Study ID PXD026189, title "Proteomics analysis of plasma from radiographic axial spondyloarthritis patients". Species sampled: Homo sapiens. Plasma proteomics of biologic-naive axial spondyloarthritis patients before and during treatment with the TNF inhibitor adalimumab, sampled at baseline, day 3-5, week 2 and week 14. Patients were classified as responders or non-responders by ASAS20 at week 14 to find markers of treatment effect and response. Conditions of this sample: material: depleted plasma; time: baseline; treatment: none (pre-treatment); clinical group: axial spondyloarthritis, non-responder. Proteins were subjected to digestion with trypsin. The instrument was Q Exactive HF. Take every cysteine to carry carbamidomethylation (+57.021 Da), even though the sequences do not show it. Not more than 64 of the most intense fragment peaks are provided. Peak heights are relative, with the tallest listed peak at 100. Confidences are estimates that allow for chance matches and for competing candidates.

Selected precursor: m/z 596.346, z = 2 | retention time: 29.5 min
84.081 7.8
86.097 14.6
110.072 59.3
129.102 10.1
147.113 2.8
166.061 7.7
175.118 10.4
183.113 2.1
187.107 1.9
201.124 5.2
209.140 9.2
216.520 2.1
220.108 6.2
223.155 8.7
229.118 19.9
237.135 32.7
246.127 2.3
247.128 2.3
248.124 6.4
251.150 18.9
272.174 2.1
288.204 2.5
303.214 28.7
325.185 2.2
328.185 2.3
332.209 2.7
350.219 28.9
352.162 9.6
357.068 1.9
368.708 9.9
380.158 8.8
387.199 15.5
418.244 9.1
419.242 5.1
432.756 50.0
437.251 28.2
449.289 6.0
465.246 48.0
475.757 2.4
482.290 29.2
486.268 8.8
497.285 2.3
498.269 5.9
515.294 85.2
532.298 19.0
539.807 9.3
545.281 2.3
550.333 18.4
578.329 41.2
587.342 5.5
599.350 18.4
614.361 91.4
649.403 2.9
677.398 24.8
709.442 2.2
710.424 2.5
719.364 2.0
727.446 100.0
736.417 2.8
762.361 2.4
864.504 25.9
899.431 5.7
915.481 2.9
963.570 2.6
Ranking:
- IDVHLVPDRK (confidence 0.99)
Modifications: none | Chemical formula: C53H90N16O15 | Theoretical neutral mass: 1190.6772 Da | Share of listed intensity explained: 84% | Bonds covered: 9 of 9 | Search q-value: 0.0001 | Observed mass: 1190.677 Da | Residues the ladder does not order: none
What each peak is:
84.081 7.8 = K-NH3 immonium
86.097 14.6 = L/I immonium
110.072 59.3 = H immonium
129.102 10.1 = y1-H2O
147.113 2.8 = y1
166.061 7.7 = ?
175.118 10.4 = ?
183.113 2.1 = ?
187.107 1.9 = ?
201.124 5.2 = a2
209.140 9.2 = internal VH-CO
216.520 2.1 = ?
220.108 6.2 = ?
223.155 8.7 = internal HL-CO
229.118 19.9 = b2
237.135 32.7 = internal VH
246.127 2.3 = ?
247.128 2.3 = ?
248.124 6.4 = ?
251.150 18.9 = internal HL
272.174 2.1 = ?
288.204 2.5 = ?
303.214 28.7 = y2
325.185 2.2 = ?
328.185 2.3 = b3
332.209 2.7 = ?
350.219 28.9 = internal VHL
352.162 9.6 = internal DVH
357.068 1.9 = ?
368.708 9.9 = ?
380.158 8.8 = ?
387.199 15.5 = ?
418.244 9.1 = y3
419.242 5.1 = ?
432.756 50.0 = y7 2+
437.251 28.2 = a4
449.289 6.0 = internal VHLV
465.246 48.0 = b4
475.757 2.4 = ?
482.290 29.2 = y8 2+
486.268 8.8 = ?
497.285 2.3 = y4-H2O
498.269 5.9 = y4-NH3
515.294 85.2 = y4
532.298 19.0 = ?
539.807 9.3 = y9 2+
545.281 2.3 = ?
550.333 18.4 = a5
578.329 41.2 = b5
587.342 5.5 = prec-H2O 2+
599.350 18.4 = ?
614.361 91.4 = y5
649.403 2.9 = a6
677.398 24.8 = b6
709.442 2.2 = y6-H2O
710.424 2.5 = y6-NH3
719.364 2.0 = ?
727.446 100.0 = y6
736.417 2.8 = ?
762.361 2.4 = ?
864.504 25.9 = y7
899.431 5.7 = ?
915.481 2.9 = ?
963.570 2.6 = y8